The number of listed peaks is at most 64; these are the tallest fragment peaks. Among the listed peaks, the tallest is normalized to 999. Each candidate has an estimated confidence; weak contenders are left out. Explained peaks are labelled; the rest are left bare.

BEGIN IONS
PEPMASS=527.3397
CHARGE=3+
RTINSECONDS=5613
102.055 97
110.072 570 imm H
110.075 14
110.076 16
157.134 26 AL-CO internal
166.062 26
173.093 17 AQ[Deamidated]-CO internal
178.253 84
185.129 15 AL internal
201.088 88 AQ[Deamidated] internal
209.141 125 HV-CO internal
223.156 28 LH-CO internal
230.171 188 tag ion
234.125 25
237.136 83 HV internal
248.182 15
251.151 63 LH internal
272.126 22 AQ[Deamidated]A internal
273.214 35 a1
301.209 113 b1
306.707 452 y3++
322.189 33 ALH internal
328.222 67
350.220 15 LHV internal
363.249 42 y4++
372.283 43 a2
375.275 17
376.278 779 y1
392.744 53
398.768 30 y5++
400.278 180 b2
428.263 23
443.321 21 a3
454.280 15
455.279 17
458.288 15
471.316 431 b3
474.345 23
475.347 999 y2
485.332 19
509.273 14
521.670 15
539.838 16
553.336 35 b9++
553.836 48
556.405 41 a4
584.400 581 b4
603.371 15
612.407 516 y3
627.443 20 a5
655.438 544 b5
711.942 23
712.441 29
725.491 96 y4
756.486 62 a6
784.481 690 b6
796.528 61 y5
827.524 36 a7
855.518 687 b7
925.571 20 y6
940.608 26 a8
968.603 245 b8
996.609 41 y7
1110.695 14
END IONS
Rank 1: [TMT6plex]-AVALAQ[Deamidated]ALHVK[TMT6plex] (firm)
Molecular formula: C67[13C]8H128N16[15N]2O18; Intensity explained: 92%; Bond coverage: 10 of 10; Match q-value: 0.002; Taxon: Desulfitobacterium hafniense; Residues whose order the peaks leave open: none

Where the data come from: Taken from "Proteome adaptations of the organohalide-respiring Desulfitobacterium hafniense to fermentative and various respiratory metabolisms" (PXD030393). Sample: Desulfitobacterium hafniense DCB-2. The sample: strain: DCB-2; material: cells; extract: OFF-Gel peptide fraction; fraction: 09. Protease: trypsin. How were the spectra acquired? On Orbitrap Fusion Lumos, using HCD.